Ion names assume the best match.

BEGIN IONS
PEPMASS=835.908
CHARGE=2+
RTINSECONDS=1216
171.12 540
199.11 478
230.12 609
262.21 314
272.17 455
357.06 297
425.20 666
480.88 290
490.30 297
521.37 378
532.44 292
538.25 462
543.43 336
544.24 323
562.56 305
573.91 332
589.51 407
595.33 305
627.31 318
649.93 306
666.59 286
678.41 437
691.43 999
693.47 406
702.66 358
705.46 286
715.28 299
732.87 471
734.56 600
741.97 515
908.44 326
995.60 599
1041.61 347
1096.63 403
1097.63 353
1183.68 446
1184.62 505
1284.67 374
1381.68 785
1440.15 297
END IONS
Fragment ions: 425.20 is y3 | 538.25 is y4 | 734.56 is y6 | 908.44 is y8 | 995.60 is y9 | 1096.63 is y10 | 1183.68 is y11 | 1284.67 is y12 | 1381.68 is y13 | 691.43 is y13 2+ | 741.97 is y14 2+ | 171.12 is b2-H2O | 272.17 is b3-H2O | 262.21 is y2 or a3 | 1097.63 is y10 iso1
Ranking:
  STTPTSTSSSPVLYDK [very high, 99%]
Chemical formula: C71H115N17O29
Theoretical neutral mass: 1669.8047 Da
Matched intensity: 47%
From protein: Uncharacterized protein (Ccel_2923, B8I8B7)
Position in protein: 35-50
Taxon: Ruminiclostridium cellulolyticum
Precursor neutral mass: 1669.801 Da

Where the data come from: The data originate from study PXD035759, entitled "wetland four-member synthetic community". Sample details: organism: Ruminiclostridium cellulolyticum + Desulfovibrio vulgaris + Methanospirillum hungatei + Methanosaeta concilii; strain: H10 + Hildenborough + JF-1 + GP6; material: cells (quad-culture cell pellet); medium: modified VM medium with 10 g/L cellulose. Digested with trypsin. Instrument: LTQ Orbitrap Elite; fragmentation: HCD. Fragment tolerance: 0.5 m/z.